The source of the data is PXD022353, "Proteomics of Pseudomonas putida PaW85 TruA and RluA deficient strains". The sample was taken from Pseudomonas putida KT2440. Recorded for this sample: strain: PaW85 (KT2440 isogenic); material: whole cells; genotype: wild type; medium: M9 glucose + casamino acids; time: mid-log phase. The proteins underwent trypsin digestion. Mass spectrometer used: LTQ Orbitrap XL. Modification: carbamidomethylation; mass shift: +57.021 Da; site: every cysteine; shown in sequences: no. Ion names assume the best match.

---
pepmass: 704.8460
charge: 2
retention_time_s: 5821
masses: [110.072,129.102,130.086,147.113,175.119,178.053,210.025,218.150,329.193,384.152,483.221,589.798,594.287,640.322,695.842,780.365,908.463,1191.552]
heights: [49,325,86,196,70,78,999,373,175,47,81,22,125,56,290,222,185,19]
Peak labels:
147.113	y1 +K
218.150	y2 +A
594.287	y5 +FND
780.365	y6 +W
908.463	y7 +K
589.798	y10++ +GNV
640.322	y11++ +T
1191.552	b10
129.102	y1-H2O
130.086	y1-NH3
384.152	b4-H2O
483.221	b5-H2O
695.842	precursor-H2O++
Best match: ETGNVKWFNDAK (secure, 99%)
PTMs: none
Molecular formula: C63H93N17O20
Mass error: -0.6 ppm
Bonds covered: 7 of 11
Precursor neutral mass: 1407.677 Da
Stretches of unproven order: G3-V5, F8-D10